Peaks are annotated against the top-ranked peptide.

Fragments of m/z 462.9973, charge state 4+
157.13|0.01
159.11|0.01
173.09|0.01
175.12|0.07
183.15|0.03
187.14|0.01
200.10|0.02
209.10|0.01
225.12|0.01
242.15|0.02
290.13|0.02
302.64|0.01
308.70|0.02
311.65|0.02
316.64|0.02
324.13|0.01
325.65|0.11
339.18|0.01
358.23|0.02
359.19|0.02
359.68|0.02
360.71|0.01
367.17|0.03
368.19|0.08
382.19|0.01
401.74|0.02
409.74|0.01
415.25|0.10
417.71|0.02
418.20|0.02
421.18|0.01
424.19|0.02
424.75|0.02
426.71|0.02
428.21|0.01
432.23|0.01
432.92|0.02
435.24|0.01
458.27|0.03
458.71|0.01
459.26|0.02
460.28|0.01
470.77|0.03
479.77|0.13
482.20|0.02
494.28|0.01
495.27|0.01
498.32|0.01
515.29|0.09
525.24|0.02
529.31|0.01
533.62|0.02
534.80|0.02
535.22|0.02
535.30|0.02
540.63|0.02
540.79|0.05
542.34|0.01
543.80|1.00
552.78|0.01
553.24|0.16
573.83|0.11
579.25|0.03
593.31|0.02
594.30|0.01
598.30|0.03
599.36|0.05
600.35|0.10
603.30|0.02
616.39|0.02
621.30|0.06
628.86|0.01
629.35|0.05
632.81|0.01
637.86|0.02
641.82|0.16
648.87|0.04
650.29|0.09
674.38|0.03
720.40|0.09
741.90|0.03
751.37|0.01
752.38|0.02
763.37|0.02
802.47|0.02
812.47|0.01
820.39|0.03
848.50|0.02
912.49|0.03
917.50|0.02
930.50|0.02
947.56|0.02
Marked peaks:
mz,ion
175.12,y1 +R
616.39,y5
308.70,y5++
358.23,y6++ +V
415.25,y7++ +N
479.77,y8++ +E
515.29,y9++ +A
543.80,y10++ +G
600.35,y11++ +L
648.87,y12++ +P
432.92,y12+++
741.90,y14++ +GE
540.63,y15+++ +H
593.31,y17+++ +SA
367.17,b4
424.19,b5 +G
553.24,b6 +E
650.29,b7 +P
325.65,b7++
763.37,b8 +L
382.19,b8++
820.39,b9 +G
498.32,y4-NH3
599.36,y5-NH3
812.47,y7-NH3
470.77,y8-H2O++
534.80,y10-H2O++
535.30,y10-NH3++
535.22,b6-H2O
316.64,b7-H2O++
339.18,a4
525.24,a6
173.09,internal TA
209.10,internal AH
242.15,internal LGA
324.13,internal HGE
421.18,internal HGEP
Best match: ASAHGEPLGAENVTALRR [almost certain]
Monoisotopic mass: 1847.9602 Da
Mass error: -0.1 ppm
Explained intensity: 63%
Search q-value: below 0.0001
Organism: [Clostridium] asparagiforme

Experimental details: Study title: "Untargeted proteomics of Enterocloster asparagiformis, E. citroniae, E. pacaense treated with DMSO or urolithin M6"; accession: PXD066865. Experimental condition: material: cell lysate; treatment: vehicle (DMSO); time: 4 h. Proteins were cut into peptides with trypsin. The spectra were recorded on Orbitrap Fusion.